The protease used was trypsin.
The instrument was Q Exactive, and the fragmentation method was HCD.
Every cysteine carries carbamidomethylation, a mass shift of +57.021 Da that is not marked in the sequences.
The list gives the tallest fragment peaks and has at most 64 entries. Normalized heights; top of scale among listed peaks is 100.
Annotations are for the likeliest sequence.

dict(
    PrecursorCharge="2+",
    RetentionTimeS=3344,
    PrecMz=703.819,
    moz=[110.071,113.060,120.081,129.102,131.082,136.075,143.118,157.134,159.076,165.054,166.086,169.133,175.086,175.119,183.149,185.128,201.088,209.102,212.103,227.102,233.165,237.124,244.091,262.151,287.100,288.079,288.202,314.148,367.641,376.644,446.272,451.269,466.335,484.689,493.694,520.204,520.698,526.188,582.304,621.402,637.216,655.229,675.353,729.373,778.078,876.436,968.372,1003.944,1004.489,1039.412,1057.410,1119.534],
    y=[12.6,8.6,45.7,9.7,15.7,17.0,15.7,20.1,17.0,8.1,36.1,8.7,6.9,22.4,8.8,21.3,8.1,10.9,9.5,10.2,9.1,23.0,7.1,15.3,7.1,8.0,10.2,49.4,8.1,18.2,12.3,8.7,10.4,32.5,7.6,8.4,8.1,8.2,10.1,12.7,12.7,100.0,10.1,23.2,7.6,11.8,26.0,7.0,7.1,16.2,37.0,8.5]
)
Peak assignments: y1+ +R = 175.119, y2+ +L = 288.202, y3+ +Y = 451.269, y4+ +M = 582.304, y5+ +F = 729.373, y6+ +F = 876.436, y7+ +Q = 1004.489, y8+ +D = 1119.534, b2+ +SA = 159.076, a2+ = 131.082, int. EDQF = 520.204, immonium F = 120.081, immonium Y = 136.075
Rank 1: SAEDQFFMYLR
Estimated confidence: fairly high, 90%
Other candidates: none in contention
Elemental formula: C64H91N15O19S